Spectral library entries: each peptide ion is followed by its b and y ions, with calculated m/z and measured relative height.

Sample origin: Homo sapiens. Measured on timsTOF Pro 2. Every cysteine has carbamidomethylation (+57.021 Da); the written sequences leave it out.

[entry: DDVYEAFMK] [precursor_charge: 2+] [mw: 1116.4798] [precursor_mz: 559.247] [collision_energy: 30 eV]
#Ion m/z	Relative intensity	assignment
231.061	2741	b2
278.153	3601	y2
330.130	2043	b3
425.222	2795	y3
493.193	645	b4
496.259	6611	y4
622.235	1290	b5
625.301	7201	y5
788.365	9999	y6
887.433	4731	y7
END

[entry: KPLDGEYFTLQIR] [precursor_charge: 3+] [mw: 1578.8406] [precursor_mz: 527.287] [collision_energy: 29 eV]
#Ion m/z	Relative intensity	assignment
288.203	3332	y2
339.239	3193	b3
389.235	4028	y6++
416.262	9999	y3
454.266	695	b4
511.287	3957	b5
526.258	5488	b9++
529.346	9027	y4
630.393	8124	y5
640.330	8261	b6
726.380	764	y12++
777.462	1597	y6
803.393	3957	b7
950.462	1597	b8
END

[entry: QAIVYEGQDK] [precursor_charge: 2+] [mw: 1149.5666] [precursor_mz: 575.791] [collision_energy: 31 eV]
#Ion m/z	Relative intensity	assignment
262.140	7157	y2
313.187	1009	b3
390.198	9999	y3
412.255	2202	b4
447.220	7065	y4
576.262	4863	y5
739.326	7524	y6
838.394	4953	y7
951.478	3120	y8
1022.515	3120	y9
END